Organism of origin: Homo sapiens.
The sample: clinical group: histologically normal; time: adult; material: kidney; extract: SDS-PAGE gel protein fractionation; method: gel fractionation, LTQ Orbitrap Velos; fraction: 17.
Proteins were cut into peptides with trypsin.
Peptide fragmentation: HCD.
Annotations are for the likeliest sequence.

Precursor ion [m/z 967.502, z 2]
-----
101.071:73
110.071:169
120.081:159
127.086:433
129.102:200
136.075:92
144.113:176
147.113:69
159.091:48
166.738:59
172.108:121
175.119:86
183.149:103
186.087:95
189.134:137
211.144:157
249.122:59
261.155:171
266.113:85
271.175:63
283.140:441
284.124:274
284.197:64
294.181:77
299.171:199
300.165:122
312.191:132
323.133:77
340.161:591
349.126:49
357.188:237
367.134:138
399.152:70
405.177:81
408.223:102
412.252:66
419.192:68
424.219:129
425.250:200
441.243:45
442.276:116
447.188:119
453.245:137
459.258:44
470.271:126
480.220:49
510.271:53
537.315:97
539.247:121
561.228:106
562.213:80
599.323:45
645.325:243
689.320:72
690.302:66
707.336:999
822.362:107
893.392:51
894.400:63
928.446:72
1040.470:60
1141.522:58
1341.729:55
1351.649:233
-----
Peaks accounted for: y1 (147.113); y2 (261.155); y3 (424.219); y4 (539.247); y6 (707.336); y7 (822.362); y8 (893.392); y9 (1040.470); y10 (1141.522); y12 (1351.649); b1 (172.108); b2 (300.165); b3 (357.188); b4 (470.271); y1-H2O (129.102); y6-H2O (689.320); y6-NH3 (690.302); b2-NH3 (283.140); b3-NH3 (340.161); b4-NH3 (453.245); a1 (144.113); a4 (442.276); LP-CO internal (183.149); QG internal (186.087); LP internal (211.144); TF internal (249.122); ADP internal (284.124); GLL internal (284.197); PLT-H2O internal (294.181); QGL internal (299.171); PLT internal (312.191); DPAD internal (399.152); QGLL internal (412.252); PADY internal (447.188); PLTF internal (459.258); PADYN internal (561.228); PLTFAD internal (645.325); Q immonium (101.071); F immonium (120.081); Y immonium (136.075)
Best match: (+43.01)-KQGLLPLTFADPADYNK
ID confidence: 90%
Competing matches: K(+43.01)QGLLPLTFADPADYNK [5%]
PTMs: carbamylation on the N-terminus
Monoisotopic mass: 1932.9945 Da
Bonds covered: 14 of 16
From protein: Aconitate hydratase, mitochondrial (ACO2, Q99798)
Residues: 701-717
Species: Homo sapiens